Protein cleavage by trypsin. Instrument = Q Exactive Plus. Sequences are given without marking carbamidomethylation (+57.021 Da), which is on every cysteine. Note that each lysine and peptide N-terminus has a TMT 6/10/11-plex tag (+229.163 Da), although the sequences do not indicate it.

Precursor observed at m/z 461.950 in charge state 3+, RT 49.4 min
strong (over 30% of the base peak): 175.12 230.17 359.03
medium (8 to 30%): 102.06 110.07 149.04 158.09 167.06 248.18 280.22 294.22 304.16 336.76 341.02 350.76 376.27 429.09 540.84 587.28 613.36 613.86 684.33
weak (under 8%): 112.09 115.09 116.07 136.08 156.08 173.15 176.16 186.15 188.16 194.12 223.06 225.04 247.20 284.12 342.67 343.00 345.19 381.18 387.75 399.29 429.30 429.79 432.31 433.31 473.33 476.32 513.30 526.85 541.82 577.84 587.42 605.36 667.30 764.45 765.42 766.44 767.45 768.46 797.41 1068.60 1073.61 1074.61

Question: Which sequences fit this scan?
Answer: KLPPGEER
Match confidence: high, 99%

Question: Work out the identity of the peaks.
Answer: immonium E at 102.06, immonium R-NH3 at 112.09, y(1)-NH3 at 158.09, y(1) at 175.12, intact tag at 230.17, internal-PGE at 284.12, b(1)++ at 294.22, y(2) at 304.16, y(6)++ at 342.67, b(2)++ at 350.76, internal-PPGE at 381.18, b(3)++ at 399.29, b(5)++ at 476.32, b(6)++ at 540.84, y(5) at 587.28, b(1) at 587.42, b(7)++ at 605.36, y(6)-NH3 at 667.30, y(6) at 684.33, y(7) at 797.41

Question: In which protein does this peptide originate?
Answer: Serine peptidase inhibitor Kazal type 9 (SPINK9, A0A3Q2GVS1), residues 37 to 44.

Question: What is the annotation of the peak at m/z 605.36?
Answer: At m/z 605.36: b(7)++, corresponding to the first 7 residues (KLPPGEE), charge 2+.